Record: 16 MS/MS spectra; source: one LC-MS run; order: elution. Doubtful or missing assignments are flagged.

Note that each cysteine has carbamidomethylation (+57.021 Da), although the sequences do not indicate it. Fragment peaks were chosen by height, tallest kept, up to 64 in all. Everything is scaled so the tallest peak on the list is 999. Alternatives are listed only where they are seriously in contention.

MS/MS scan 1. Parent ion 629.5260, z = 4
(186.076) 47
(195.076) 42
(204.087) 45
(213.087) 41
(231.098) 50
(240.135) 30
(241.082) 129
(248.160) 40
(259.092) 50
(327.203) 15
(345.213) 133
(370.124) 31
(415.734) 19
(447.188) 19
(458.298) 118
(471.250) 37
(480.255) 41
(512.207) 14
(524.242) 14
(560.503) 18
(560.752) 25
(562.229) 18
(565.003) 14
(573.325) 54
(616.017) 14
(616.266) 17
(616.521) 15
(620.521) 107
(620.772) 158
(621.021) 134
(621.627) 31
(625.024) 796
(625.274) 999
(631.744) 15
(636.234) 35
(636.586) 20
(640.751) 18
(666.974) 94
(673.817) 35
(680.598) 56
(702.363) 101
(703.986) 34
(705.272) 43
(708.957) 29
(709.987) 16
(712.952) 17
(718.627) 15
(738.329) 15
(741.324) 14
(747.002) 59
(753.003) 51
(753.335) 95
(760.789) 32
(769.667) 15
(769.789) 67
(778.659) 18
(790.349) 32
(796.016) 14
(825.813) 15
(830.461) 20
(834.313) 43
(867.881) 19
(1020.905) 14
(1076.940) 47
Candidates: no reliable match

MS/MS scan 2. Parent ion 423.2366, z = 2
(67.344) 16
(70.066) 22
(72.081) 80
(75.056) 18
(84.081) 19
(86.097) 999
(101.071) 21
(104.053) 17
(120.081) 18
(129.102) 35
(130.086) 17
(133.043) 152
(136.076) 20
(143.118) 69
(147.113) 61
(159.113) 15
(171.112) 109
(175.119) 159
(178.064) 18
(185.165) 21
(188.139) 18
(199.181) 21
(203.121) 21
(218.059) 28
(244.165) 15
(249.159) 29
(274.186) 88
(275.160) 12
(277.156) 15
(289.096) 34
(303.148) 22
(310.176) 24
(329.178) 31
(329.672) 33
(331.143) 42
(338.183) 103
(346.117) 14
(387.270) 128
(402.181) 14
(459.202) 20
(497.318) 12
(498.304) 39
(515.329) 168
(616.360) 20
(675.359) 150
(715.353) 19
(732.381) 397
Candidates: {"IGCGAIVR": 0.90}
Fragment matches: 175.119 y(1), 274.186 y(2), 387.270 y(3), 515.329 y(5), 675.359 y(6), 338.183 y(6)^2, 732.381 y(7), 171.112 b(2), 331.143 b(3), 459.202 b(5), 498.304 y(5)-NH3, 329.672 y(6)-NH3^2, 715.353 y(7)-NH3, 143.118 a(2), 303.148 a(3), 218.059 int(GC), 289.096 int(CGA), 346.117 int(GCGA), 402.181 int(CGAI), 72.081 imm V, 86.097 imm L/I, 133.043 imm C(cam)

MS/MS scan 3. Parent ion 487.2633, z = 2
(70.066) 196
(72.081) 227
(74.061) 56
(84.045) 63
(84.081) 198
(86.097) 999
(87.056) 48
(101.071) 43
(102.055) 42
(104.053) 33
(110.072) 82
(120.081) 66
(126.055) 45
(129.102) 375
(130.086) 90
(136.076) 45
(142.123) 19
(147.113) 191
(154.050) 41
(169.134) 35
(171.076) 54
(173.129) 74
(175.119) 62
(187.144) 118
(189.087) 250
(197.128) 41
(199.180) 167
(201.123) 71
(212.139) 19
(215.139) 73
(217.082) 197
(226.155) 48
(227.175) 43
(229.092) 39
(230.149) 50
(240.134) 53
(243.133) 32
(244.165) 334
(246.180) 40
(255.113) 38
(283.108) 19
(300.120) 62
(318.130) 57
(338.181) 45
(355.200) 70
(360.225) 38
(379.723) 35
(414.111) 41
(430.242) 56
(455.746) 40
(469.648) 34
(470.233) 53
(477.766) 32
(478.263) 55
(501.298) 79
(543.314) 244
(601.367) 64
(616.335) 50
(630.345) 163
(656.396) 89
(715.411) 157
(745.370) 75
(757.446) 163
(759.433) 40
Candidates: {"SETIGLEPK": 0.80}
Fragment matches: 147.113 y(1), 244.165 y(2), 543.314 y(5), 656.396 y(6), 757.446 y(7), 217.082 b(2), 318.130 b(3), 129.102 y(1)-H2O, 130.086 y(1)-NH3, 226.155 y(2)-H2O, 355.200 y(3)-H2O, 300.120 b(3)-H2O, 189.087 a(2), 478.263 precursor-H2O^2, 187.144 int(TI-CO), 197.128 int(TI-H2O), 215.139 int(TI), 243.133 int(LE), 70.066 imm P, 74.061 imm T, 84.045 imm E-H2O, 84.081 imm K-NH3, 86.097 imm L/I, 102.055 imm E

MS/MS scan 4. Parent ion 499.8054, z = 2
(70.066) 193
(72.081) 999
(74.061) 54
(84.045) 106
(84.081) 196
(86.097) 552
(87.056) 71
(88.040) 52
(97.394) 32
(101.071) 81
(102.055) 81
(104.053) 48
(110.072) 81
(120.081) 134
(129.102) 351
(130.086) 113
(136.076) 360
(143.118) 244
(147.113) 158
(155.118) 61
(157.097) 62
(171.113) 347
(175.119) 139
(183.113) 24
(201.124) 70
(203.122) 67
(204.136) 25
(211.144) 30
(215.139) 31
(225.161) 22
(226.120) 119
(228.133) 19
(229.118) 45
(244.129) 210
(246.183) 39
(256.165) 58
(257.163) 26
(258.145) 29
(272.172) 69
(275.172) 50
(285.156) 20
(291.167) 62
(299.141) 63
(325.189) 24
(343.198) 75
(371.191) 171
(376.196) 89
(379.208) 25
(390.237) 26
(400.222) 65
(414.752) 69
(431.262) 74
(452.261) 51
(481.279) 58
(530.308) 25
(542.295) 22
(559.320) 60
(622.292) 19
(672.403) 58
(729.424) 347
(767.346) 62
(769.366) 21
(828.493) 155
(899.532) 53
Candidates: {"VAVGLQGVQK": 0.98}
Fragment matches: 147.113 y(1), 275.172 y(2), 431.262 y(4), 559.320 y(5), 672.403 y(6), 729.424 y(7), 828.493 y(8), 414.752 y(8)^2, 899.532 y(9), 171.113 b(2), 129.102 y(1)-H2O, 130.086 y(1)-NH3, 257.163 y(2)-H2O, 258.145 y(2)-NH3, 542.295 y(5)-NH3, 143.118 a(2), 157.097 int(VG), 228.133 int(VQ), 285.156 int(QGV), 72.081 imm V, 84.045 imm Q-NH3, 84.081 imm K-NH3, 86.097 imm L/I, 101.071 imm Q

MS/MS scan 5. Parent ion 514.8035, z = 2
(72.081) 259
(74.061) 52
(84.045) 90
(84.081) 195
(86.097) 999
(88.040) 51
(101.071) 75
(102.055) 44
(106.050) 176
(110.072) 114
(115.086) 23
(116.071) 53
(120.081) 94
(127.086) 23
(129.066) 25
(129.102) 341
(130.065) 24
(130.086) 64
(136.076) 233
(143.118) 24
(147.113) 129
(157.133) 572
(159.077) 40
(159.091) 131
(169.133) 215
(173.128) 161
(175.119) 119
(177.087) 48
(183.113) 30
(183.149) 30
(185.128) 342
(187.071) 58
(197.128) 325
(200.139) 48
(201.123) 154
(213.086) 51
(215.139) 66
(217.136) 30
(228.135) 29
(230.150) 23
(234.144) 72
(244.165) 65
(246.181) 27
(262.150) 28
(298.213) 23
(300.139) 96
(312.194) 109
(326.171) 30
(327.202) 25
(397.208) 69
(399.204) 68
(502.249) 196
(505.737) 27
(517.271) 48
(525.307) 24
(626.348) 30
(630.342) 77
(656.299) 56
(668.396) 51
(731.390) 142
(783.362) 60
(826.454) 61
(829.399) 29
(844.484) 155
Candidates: no confident match

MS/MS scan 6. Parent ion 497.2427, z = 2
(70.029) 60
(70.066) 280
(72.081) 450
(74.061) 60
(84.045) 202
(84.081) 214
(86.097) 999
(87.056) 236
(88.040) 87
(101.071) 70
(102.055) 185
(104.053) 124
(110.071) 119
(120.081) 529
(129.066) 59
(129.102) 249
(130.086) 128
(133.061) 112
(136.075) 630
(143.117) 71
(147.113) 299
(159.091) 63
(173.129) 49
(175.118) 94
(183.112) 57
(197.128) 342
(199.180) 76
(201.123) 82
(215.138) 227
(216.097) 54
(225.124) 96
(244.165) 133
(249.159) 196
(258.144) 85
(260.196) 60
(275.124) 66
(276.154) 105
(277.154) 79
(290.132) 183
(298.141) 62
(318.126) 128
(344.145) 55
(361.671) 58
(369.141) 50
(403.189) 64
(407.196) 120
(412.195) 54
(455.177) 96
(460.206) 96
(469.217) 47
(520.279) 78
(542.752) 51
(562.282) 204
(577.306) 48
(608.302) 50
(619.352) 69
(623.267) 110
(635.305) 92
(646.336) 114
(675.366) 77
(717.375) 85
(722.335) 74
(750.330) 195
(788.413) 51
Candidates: unassigned

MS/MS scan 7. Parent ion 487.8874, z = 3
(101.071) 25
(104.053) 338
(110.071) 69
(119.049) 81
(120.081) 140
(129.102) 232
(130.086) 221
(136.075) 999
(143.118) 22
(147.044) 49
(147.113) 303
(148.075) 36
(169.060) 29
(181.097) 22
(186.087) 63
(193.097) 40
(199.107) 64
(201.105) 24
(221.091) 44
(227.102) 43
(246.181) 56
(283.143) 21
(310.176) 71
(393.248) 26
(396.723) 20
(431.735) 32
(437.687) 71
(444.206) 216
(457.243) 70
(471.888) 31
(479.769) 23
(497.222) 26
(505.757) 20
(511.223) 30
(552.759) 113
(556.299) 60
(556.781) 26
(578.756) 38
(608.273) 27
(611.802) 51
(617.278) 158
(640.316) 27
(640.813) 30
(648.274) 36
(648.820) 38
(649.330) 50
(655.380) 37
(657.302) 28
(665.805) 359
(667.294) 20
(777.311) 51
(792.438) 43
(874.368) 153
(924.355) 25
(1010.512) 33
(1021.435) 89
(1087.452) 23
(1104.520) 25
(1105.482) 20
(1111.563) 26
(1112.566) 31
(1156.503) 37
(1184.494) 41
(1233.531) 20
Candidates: {"MPEGDRFGDFYK": 0.98}
Fragment matches: 147.113 y(1), 310.176 y(2), 457.243 y(3), 552.759 y(9)^2, 617.278 y(10)^2, 665.805 y(11)^2, 444.206 y(11)^3, 129.102 y(1)-H2O, 130.086 y(1)-NH3, 608.273 y(10)-H2O^2, 201.105 a(2), 199.107 int(PE-CO), 227.102 int(PE), 104.053 imm M, 120.081 imm F, 136.075 imm Y
Further peaks fit a co-eluting peptide: YGQTSMHVYFVK (3+), giving 221.091 b(2), 246.181 y(2), 393.248 y(3), 655.380 y(5), 792.438 y(6), 1010.512 y(8), 1111.563 y(9)

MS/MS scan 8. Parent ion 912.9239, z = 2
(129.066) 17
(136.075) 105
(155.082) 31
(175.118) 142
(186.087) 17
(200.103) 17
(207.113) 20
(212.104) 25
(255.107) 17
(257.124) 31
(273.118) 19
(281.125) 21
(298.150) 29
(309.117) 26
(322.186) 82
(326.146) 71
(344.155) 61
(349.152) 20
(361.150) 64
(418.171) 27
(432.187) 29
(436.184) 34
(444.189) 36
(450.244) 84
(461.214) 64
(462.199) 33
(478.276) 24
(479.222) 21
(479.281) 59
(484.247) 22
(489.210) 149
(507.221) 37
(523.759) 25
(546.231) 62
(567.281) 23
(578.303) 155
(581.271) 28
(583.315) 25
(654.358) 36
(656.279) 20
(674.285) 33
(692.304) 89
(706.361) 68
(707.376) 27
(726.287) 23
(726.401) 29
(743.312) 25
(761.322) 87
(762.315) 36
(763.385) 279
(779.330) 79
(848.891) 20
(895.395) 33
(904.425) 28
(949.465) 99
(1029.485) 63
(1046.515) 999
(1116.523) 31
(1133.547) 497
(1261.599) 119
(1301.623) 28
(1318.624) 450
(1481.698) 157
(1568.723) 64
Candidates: unassigned

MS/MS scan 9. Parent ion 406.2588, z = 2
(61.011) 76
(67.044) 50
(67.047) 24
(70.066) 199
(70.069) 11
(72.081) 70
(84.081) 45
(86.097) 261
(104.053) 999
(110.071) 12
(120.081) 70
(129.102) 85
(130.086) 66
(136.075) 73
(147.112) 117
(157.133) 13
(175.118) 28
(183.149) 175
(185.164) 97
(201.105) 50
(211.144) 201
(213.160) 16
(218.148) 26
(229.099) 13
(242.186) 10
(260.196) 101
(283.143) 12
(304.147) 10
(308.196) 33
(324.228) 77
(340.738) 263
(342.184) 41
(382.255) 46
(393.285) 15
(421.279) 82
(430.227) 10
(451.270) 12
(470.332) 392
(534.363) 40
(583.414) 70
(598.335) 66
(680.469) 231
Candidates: not identified

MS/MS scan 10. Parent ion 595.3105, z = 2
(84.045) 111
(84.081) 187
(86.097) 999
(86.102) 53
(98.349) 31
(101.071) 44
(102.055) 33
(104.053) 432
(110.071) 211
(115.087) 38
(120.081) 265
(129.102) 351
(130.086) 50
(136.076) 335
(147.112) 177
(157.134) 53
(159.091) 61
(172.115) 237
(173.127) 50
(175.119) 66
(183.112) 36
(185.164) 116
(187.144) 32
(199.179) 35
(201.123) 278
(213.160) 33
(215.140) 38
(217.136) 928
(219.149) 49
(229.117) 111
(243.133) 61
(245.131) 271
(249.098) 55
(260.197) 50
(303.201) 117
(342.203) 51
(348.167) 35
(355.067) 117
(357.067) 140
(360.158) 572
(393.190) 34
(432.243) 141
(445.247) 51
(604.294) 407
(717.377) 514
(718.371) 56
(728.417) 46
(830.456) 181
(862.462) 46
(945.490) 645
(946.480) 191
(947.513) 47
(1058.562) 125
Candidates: {"MLDIIGDEGVK": 0.99}
Fragment matches: 147.112 y(1), 303.201 y(3), 432.243 y(4), 604.294 y(6), 717.377 y(7), 830.456 y(8), 945.490 y(9), 1058.562 y(10), 245.131 b(2), 360.158 b(3), 129.102 y(1)-H2O, 130.086 y(1)-NH3, 217.136 a(2), 201.123 int(LD-CO), 229.117 int(LD), 342.203 int(LDI), 84.045 imm E-H2O, 84.081 imm K-NH3, 86.097 imm L/I, 102.055 imm E, 104.053 imm M

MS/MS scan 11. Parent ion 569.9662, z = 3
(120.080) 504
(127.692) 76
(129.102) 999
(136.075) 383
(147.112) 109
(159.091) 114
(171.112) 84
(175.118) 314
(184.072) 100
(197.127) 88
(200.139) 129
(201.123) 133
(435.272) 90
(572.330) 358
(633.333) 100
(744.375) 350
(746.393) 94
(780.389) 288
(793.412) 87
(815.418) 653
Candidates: {"KIEFDFLAGDHFIR": 0.99}
Fragment matches: 175.118 y(1), 435.272 y(3), 572.330 y(4), 744.375 y(6), 815.418 y(7), 633.333 b(5), 780.389 b(6), 120.080 imm F

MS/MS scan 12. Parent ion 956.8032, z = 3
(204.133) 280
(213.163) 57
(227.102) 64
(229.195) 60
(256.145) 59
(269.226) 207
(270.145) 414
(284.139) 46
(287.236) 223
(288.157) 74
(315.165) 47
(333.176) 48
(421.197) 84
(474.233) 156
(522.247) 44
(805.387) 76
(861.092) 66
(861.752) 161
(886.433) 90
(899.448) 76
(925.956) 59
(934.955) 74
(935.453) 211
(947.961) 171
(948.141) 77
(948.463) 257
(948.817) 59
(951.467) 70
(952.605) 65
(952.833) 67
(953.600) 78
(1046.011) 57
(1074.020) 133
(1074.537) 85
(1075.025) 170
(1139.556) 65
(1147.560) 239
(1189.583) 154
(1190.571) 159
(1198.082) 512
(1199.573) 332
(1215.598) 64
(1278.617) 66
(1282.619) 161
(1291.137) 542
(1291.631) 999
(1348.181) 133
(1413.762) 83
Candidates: unassigned

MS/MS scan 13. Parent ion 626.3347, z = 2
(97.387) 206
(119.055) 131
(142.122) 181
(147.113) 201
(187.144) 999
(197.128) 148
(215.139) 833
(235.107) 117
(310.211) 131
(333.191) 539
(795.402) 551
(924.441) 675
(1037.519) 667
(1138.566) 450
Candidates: {"ITLESFLDWK": 0.99}
Fragment matches: 147.113 y(1), 333.191 y(2), 795.402 y(6), 924.441 y(7), 1037.519 y(8), 1138.566 y(9), 215.139 b(2), 197.128 b(2)-H2O, 310.211 b(3)-H2O, 187.144 a(2), 235.107 int(SF)

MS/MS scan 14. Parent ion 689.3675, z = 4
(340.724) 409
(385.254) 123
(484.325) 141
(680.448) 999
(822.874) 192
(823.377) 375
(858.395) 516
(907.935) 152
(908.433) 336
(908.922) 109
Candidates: {"AAAEHYGIFDHLFGDAVFLPVVPLR": 0.90}
Fragment matches: 385.254 y(3), 484.325 y(4), 680.448 y(6), 340.724 y(6)^2, 822.874 b(15)^2, 858.395 b(16)^2, 907.935 b(17)^2, 823.377 b(15)^2 M+1

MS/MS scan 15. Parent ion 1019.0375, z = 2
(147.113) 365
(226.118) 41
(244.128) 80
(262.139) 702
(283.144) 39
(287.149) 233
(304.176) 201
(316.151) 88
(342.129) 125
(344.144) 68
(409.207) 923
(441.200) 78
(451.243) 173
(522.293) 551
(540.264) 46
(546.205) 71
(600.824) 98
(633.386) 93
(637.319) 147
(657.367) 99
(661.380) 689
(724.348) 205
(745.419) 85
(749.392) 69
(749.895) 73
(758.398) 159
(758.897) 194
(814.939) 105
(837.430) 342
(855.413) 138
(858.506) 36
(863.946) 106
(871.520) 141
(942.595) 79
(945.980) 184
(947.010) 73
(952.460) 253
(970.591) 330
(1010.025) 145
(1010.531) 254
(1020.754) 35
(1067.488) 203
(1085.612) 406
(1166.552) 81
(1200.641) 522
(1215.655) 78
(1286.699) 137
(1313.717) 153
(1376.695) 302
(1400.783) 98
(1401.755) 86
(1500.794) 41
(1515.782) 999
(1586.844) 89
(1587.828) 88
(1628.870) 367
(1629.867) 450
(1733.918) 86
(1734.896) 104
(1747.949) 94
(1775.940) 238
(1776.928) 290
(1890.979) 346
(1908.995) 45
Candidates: not identified

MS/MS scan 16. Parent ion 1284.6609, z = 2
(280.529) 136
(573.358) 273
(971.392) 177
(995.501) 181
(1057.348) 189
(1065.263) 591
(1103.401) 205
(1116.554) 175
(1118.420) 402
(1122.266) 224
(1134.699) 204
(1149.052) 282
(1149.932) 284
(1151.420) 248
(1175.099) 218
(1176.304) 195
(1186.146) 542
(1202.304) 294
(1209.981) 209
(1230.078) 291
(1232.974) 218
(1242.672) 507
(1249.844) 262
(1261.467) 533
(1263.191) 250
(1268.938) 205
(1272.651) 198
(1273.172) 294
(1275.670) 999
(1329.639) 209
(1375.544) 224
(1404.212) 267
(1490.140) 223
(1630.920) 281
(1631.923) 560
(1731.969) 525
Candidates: unassigned

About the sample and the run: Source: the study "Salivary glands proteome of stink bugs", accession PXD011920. Comparative proteomics of salivary glands from two phytophagous stink bugs, the invasive brown marmorated stink bug and the native southern green stink bug, to characterise salivary proteins potentially involved in plant-insect interactions. Salivary glands were dissected from mature females of each species and analysed by LC-MS/MS. Salivary glands of four mature females per species dissected, sonicated in extraction buffer, centrifuged; reduced, alkylated, 2D Clean-Up Kit, in-solution trypsin digestion; nanoLC-ESI Q Exactive Plus, positive mode. The sample: material: salivary glands (mature females); extract: soluble protein, trypsin digest. Digestion was done with trypsin. The spectra were recorded on Q Exactive Plus.